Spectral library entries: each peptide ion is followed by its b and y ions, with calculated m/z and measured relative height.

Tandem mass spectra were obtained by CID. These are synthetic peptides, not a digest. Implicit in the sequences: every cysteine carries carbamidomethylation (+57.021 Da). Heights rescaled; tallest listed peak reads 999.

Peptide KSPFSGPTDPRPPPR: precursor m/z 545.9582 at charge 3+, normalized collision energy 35
BEGIN PEAKS
360.219:999 "y6^2"
466.277:50 "y4"
710.870:40 "y13^2"
754.386:20 "y14^2"
917.436:280 "b9"
END PEAKS

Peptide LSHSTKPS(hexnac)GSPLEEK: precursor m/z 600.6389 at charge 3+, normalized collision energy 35
BEGIN PEAKS
276.155:20 "y2"
521.264:10 "b8^2"
573.780:10 "y9^2"
731.867:20 "y12^2"
762.881:20 "b13^2"
800.397:999 "y13^2"
END PEAKS

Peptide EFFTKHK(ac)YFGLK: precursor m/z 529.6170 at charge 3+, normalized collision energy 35
BEGIN PEAKS
260.197:20 "y2"
277.118:70 "b2"
317.218:20 "y3"
399.231:120 "y6^2"
424.187:10 "b3"
464.287:40 "y4"
467.761:120 "y7^2"
480.751:60 "b7^2"
531.808:40 "y8^2"
562.282:10 "b8^2"
582.332:370 "y9^2"
627.350:120 "y5"
635.816:10 "b9^2"
655.866:999 "y10^2"
664.327:10 "b10^2"
720.869:180 "b11^2"
729.401:50 "y11^2"
797.456:70 "y6"
934.515:20 "y7"
END PEAKS

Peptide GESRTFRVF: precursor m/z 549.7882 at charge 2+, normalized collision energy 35
BEGIN PEAKS
166.086:10 "y1"
265.155:10 "y2"
417.714:140 "b7^2"
421.256:20 "y3"
430.204:20 "b4"
456.756:999 "y7^2"
467.249:60 "b8^2"
531.252:60 "b5"
568.324:20 "y4"
669.372:60 "y5"
END PEAKS